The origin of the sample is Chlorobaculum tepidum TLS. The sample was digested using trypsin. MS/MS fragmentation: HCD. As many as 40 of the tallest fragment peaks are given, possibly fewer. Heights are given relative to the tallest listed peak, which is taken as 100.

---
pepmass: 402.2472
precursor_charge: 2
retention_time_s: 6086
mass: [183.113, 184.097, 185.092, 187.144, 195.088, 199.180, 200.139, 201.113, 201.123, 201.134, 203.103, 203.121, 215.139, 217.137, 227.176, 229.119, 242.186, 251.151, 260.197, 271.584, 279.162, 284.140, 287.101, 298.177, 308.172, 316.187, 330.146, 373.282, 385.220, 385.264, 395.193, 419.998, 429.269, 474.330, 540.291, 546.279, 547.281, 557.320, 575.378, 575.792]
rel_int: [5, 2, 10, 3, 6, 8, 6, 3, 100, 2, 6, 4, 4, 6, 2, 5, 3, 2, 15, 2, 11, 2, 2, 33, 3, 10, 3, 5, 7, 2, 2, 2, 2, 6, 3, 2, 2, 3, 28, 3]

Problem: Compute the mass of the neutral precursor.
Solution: With 1.00728 as the proton mass, (m/z − 1.00728) × 2 = 802.480 Da.

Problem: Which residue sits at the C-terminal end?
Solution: K = lysine.

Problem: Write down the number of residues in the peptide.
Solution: Number of residues: 7.

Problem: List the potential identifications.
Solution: DITTLIK, probability 95%

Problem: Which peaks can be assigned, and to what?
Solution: 185.092 is int. TT-H2O, 187.144 is int. IT-CO, 199.180 is int. LI-CO, 201.123 is a2, 203.103 is int. TT, 215.139 is int. IT, 227.176 is int. LI, 229.119 is b2, 242.186 is y2-H2O, 260.197 is y2, 298.177 is int. ITT-H2O, 316.187 is int. ITT, 373.282 is y3, 429.269 is int. ITTL, 474.330 is y4, 575.378 is y5